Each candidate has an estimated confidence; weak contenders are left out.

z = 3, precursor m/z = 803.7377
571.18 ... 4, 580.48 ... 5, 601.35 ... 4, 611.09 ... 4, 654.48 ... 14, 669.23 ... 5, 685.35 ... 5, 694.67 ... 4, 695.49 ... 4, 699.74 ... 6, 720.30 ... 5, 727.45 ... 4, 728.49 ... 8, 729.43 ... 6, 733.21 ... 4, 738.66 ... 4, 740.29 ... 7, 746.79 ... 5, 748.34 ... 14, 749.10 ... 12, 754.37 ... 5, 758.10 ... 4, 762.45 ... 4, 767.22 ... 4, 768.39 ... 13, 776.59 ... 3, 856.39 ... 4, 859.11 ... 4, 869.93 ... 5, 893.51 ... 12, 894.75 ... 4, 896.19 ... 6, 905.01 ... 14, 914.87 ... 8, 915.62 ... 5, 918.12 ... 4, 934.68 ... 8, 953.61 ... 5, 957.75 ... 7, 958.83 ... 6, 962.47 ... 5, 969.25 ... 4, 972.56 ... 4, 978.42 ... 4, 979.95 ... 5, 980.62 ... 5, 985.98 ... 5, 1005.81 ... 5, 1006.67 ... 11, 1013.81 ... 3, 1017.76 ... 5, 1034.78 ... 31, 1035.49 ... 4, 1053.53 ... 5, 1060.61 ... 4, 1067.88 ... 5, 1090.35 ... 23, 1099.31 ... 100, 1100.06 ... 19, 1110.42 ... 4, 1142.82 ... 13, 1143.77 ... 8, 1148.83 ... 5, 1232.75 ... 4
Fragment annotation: 654.48 -> y10(2+), 748.34 -> y12(2+), 905.01 -> y15(2+), 1034.78 -> y18(2+), 1099.31 -> y19(2+), 601.35 -> b6, 914.87 -> b17-H2O(2+), 1090.35 -> y19-H2O(2+) or y19-NH3(2+)
Match: IVEGSDAEIGMSPWQVM(ox)LFRK
Conf.: 75%
Runners-up: IVEGSDAEIGM(ox)SPWQVMLFRK (20%)
Positional isomers that this scan does not fully resolve.
Protein match: Prothrombin (F2, P00734)
Measured neutral mass: 2408.191 Da

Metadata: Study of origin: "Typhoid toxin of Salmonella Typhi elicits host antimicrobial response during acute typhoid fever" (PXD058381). Material from Homo sapiens was analysed. Sample details: material: blood plasma, immunodepleted of 14 abundant proteins. The peptides result from digestion with trypsin. The spectra come from LTQ Orbitrap Elite, and fragmentation was by CID. The fragment scans are low resolution (about ±0.5 m/z).